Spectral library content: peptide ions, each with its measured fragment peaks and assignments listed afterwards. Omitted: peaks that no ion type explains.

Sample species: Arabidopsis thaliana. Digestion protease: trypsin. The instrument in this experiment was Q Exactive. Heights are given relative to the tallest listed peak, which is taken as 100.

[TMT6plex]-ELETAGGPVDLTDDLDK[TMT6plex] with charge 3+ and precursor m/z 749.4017
-----
> 212.103 Th / 4.2 int(GGP)
> 230.170 Th / 100.0 intact tag
> 312.156 Th / 8.6 int(PVD)
> 331.218 Th / 5.6 a1
> 359.212 Th / 15.0 b1
> 376.276 Th / 76.5 y1
> 444.302 Th / 5.5 a2
> 472.295 Th / 8.2 b2
> 491.302 Th / 15.9 y2
> 601.341 Th / 15.2 b3
> 604.387 Th / 8.0 y3
> 719.411 Th / 5.8 y4
> 755.412 Th / 5.7 b5-H2O
> 812.435 Th / 4.6 b6-H2O
> 834.443 Th / 19.6 y5
> 869.458 Th / 18.4 b7-H2O
> 887.466 Th / 6.2 b7
> 935.488 Th / 6.4 y6
-----
Est. probability: 99%

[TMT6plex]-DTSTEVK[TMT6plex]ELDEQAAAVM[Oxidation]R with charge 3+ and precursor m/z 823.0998
-----
> 158.092 Th / 5.1 y1-NH3
> 175.119 Th / 29.2 y1
> 230.170 Th / 100.0 intact tag
> 345.197 Th / 15.7 b1
> 446.246 Th / 5.1 b2
> 610.350 Th / 7.9 b7++
> 634.329 Th / 5.9 b4
> 674.872 Th / 17.3 b8++
> 698.395 Th / 7.3 y7-CH4SO
> 763.369 Th / 19.7 b5
> 788.927 Th / 30.5 b10++
> 801.765 Th / 22.5 prec-CH4SO+++
> 827.437 Th / 23.8 y8-CH4SO
> 853.449 Th / 6.7 b11++
> 917.473 Th / 15.7 b12++
> 988.512 Th / 16.7 b14++
> 1024.031 Th / 5.8 b15++
> 1055.551 Th / 5.0 y10-CH4SO
> 1184.592 Th / 4.4 y11-CH4SO
-----
Est. probability: 99%